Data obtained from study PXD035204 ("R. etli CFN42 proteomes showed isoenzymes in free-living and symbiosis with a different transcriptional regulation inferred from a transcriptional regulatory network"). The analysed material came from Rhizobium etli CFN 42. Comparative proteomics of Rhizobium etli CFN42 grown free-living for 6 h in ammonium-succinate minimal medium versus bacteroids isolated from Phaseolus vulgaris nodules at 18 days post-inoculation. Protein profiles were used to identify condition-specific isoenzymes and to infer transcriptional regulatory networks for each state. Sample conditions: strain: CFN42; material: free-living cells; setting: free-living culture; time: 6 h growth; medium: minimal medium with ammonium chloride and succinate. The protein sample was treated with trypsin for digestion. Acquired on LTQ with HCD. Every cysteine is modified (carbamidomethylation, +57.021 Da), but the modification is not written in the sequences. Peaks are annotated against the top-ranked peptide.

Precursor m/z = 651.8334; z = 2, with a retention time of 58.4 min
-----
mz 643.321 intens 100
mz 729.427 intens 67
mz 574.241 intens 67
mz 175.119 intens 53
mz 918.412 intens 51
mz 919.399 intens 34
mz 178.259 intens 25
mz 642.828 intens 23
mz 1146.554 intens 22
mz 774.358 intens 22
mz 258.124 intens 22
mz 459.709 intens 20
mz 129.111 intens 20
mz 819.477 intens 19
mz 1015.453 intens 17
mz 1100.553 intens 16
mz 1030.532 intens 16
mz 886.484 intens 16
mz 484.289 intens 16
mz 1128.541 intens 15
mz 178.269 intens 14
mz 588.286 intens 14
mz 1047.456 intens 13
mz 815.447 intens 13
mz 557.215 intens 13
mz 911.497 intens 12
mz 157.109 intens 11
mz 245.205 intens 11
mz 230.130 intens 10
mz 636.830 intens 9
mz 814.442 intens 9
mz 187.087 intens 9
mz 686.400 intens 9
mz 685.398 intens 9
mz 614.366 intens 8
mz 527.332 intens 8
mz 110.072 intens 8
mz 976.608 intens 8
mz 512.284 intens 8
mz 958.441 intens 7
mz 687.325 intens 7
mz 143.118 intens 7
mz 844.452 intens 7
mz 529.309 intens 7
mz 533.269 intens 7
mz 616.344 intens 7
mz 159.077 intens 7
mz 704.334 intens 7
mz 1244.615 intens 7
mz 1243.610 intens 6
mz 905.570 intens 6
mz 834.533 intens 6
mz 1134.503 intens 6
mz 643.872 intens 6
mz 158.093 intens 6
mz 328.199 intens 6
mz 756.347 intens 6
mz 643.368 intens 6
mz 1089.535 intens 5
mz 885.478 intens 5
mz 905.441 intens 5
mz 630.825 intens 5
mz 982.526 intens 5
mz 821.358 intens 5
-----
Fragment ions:
mz,ion
175.119,y1 +R
529.309,y5
616.344,y6 +S
729.427,y7 +L
844.452,y8 +D
1089.535,y10 +NM
1146.554,y11 +G
574.241,b5
687.325,b6 +L
774.358,b7 +S
958.441,b9 +PS
1015.453,b10 +G
1128.541,b11 +I
157.109,y1-H2O
158.093,y1-NH3
328.199,y3-NH3
512.284,y5-NH3
557.215,b5-NH3
756.347,b7-H2O
1100.553,a11
642.828,prec-H2O++
643.321,prec-NH3++
Best hit: RGNMDLSPSGIR (prob. 99%)
Modified residues: none
Theoretical neutral mass: 1301.6510 Da
Matched intensity: 50%
Protein match: Methionine adenosyltransferase (metK, Q2KD94)
Protein positions: 356-367
Species: Rhizobium etli
Measured neutral mass: 1301.652 Da
Cleavage: one end was not made by the enzyme
Order not shown by the fragments: N3-M4, P8-S9